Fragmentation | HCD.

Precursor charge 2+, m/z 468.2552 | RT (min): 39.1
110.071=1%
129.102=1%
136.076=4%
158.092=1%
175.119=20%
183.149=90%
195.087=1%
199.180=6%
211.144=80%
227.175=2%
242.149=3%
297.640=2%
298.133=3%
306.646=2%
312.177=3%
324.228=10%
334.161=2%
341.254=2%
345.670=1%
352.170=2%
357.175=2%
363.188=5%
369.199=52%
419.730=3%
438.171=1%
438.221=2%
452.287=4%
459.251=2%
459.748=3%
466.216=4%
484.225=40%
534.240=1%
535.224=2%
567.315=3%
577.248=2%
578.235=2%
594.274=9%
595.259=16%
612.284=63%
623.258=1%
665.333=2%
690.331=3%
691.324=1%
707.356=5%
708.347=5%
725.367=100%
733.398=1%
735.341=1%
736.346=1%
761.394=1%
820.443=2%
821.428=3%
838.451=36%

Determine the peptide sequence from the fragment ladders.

The neutral mass of the precursor (m/z 468.2552, 2+) is 934.496 Da.

Reading from the C-terminal end, the y series starts at water plus a proton (19.018):
y1 175.119: +156.101 = R
y2 312.177: +137.058 = H
y3 369.199: +57.022 = G
y4 484.225: +115.026 = a gap consistent with D
y5 612.284: +128.059 = Q
y6 725.367: +113.083 = L/I
y7 838.451: +113.084 = L/I
Taking the last y ion from MH+ leaves 97.05 = P

b-ion series, N-terminus onward, starting at 1.007 (a proton):
b2 211.144: +210.137 = perhaps L/I + P (order unknown)
b3 324.228: +113.084 = L/I
b4 452.287: +128.059 = Q
b5 567.315: +115.028 = a gap consistent with D
b7 761.394: +194.079 = perhaps G + H (order unknown)
Subtracting water and the last b ion from MH+: 156.10 = R

Partial sequence: PLLQ[gap 115.028]GHR. Each L may be isoleucine.

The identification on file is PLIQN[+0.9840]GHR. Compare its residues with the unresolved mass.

N[+0.9840] weighs 115.027, for the gap of 115.028.
Peptide mass: 934.498 Da (calculated).

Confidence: firm, 99%
Interpreted peaks: 175.12 = y1 +R, 312.18 = y2 +H, 369.20 = y3 +G, 484.23 = y4 +N[+0.9840], 612.28 = y5 +Q, 306.65 = y5++, 725.37 = y6 +I, 363.19 = y6++, 838.45 = y7 +L, 419.73 = y7++, 211.14 = b2 +PL, 324.23 = b3 +I, 452.29 = b4 +Q, 567.32 = b5 +N[+0.9840], 761.39 = b7 +GH, 158.09 = y1-NH3, 352.17 = y3-NH3, 466.22 = y4-H2O, 595.26 = y5-NH3, 298.13 = y5-NH3++, 708.35 = y6-NH3, 821.43 = y7-NH3, 183.15 = a2, 733.40 = a7, 459.25 = precursor-H2O++, 195.09 = GH internal, 199.18 = LI-CO internal, 227.18 = LI internal, 242.15 = IQ internal, 357.18 = IQN[+0.9840] internal, 438.17 = QN[+0.9840]GH internal, 110.07 = H immonium